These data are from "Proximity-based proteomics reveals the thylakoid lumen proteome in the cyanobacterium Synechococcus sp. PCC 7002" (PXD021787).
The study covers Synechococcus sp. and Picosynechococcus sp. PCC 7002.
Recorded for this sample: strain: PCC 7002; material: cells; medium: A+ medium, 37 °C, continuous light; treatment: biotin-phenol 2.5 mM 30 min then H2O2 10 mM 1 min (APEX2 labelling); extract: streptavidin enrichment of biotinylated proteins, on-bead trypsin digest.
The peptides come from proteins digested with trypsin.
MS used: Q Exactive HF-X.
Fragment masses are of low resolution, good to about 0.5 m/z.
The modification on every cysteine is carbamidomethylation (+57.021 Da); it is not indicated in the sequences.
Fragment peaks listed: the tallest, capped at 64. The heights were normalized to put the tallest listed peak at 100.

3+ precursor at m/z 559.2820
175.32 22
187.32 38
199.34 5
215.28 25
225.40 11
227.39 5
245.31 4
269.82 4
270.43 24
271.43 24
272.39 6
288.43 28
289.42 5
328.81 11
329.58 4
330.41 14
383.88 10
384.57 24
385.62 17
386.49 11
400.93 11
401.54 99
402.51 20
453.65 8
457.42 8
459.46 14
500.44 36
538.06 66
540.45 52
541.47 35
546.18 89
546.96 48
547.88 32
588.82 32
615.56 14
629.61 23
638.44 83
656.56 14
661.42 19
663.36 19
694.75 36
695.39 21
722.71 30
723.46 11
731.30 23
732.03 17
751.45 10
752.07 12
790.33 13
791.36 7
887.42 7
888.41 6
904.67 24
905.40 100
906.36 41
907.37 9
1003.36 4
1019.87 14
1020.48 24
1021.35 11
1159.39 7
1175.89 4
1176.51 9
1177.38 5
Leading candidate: TLDEGM[+15.9949]AGDNVGVLLR
Estimated confidence: 99%
Mods: oxidation on M6
Chemical formula: C69H118N20O26S
Calculated monoisotopic mass: 1674.8247 Da
Mass error: -0.3 ppm
Backbone bonds with an ion: 9 of 15
From protein: Elongation factor Tu (tuf, B1XI63)
Neutral mass: 1674.824 Da
Residues the ladder does not order: T1-L2, G5-M6, A7-N10, V11-G12
Identified fragments: 175.32 is y1 | 187.32 is a2 | 215.28 is b2 | 288.43 is y2 | 328.81 is y6^2 | 330.41 is b3 | 401.54 is y3 | 402.51 is y3+i | 459.46 is b4 | 500.44 is y4 | 588.82 is b12^2 | 629.61 is b13-H2O^2 | 638.44 is b13^2 | 656.56 is y6 | 663.36 is b6 | 694.75 is b14^2 | 722.71 is y14-H2O^2 | 731.30 is y14^2 | 751.45 is b15^2 | 1020.48 is b10 | 1021.35 is b10+i | 1176.51 is b12 | 1177.38 is b12+i